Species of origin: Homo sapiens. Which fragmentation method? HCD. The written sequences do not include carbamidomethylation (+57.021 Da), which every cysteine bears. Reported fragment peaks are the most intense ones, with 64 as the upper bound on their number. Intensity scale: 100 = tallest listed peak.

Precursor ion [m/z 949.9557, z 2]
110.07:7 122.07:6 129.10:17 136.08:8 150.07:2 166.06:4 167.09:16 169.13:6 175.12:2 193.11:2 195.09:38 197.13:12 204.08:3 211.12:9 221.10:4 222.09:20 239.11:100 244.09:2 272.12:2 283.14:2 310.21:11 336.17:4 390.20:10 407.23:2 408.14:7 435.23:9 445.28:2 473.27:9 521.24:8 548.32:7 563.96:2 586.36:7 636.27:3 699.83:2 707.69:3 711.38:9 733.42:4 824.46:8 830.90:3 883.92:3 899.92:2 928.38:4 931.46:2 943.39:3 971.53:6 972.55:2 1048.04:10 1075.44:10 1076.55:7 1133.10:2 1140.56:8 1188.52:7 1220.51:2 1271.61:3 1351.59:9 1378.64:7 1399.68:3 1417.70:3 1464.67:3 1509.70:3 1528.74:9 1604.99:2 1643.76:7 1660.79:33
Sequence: THPVLYLFYEDMKEN [99%]
PTMs: none
Chemical formula: C88H127N19O26S
Mass error: +2.5 ppm
Cleavages seen: 11 of 14
Precursor neutral mass: 1897.897 Da
Labelled peaks: 110.07: Imm-H, 136.08: Imm-Y, 169.13: int. PV-CO, 197.13: int. PV, 211.12: a2, 221.10: b2-H2O, 239.11: b2, 244.09: y2-H2O, 310.21: int. PVL, 336.17: b3, 390.20: y3, 408.14: int. YED, 435.23: b4, 473.27: int. PVLY, 521.24: y4, 548.32: b5, 586.36: int. PVLYL, 636.27: y5, 711.38: b6, 733.42: int. PVLYLF, 824.46: b7, 830.90: y13^2+, 883.92: b14^2+, 928.38: y7, 971.53: b8, 1075.44: y8, 1188.52: y9, 1351.59: y10, 1378.64: b11, 1464.67: y11, 1509.70: b12, 1643.76: y13-NH3, 1660.79: y13